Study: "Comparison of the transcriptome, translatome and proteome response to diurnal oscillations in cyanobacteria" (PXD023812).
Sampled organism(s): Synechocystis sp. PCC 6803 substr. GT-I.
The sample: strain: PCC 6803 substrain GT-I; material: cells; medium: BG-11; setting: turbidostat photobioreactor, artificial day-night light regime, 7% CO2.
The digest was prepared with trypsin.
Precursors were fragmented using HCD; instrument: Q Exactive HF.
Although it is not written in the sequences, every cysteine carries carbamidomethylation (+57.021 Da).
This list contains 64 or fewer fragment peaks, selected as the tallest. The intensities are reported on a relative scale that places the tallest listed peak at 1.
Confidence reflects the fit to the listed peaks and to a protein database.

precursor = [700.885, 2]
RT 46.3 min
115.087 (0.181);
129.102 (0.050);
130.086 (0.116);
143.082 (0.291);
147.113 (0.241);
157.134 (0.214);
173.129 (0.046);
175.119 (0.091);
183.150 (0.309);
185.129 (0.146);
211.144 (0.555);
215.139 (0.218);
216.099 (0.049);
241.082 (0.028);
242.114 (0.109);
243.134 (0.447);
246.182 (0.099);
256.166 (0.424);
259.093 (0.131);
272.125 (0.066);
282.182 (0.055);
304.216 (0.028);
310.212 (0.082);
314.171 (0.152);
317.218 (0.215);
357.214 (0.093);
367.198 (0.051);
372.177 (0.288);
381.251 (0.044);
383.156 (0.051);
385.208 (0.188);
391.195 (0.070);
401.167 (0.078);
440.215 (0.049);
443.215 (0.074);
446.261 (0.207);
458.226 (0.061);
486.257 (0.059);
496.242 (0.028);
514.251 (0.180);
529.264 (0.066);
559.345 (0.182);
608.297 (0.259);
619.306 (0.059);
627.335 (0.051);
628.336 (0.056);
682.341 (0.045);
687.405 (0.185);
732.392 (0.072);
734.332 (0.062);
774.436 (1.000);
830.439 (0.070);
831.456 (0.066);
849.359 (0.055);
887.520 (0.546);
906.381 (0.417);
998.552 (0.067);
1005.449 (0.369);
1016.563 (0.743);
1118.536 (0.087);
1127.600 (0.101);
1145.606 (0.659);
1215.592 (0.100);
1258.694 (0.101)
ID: AALEEISQLEAVK (0.99)
Modified residues: none
Bonds covered: 11 of 12
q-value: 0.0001
Protein: Homoserine dehydrogenase (hom, P52986)
Residues: 411-423
Neutral mass: 1399.755 Da
Stretches of unproven order: none
Marked peaks: a2+ (115.087); y1-H2O+ (129.102); y1-NH3+ (130.086); b2+ (143.082); y1+ (147.113); internal LE-CO (215.139); internal SQ (216.099); internal EE-H2O (241.082); internal LE (243.134); y2+ (246.182); b3+ (256.166); internal EE (259.093); internal ALE (314.171); y3+ (317.218); a4+ (357.214); b4-H2O+ (367.198); internal LEE (372.177); b4+ (385.208); internal ALEE (443.215); y4+ (446.261); internal EISQ (458.226); a5+ (486.257); b5-H2O+ (496.242); b5+ (514.251); y5+ (559.345); b6+ (627.335); y6+ (687.405); y7+ (774.436); y8+ (887.520); y9-H2O+ (998.552); y9+ (1016.563); y10-H2O+ (1127.600); y10+ (1145.606); y11+ (1258.694)
Probable second peptide in the scan: ALPLVGDDIDTDR, charge 2, m/z 700.36; its peaks: y1+ (175.119); b2+ (185.129); b3+ (282.182); y3+ (391.195); y5+ (619.306); y6+ (734.332); y7+ (849.359); y8+ (906.381); y9+ (1005.449); y10+ (1118.536); y11+ (1215.592)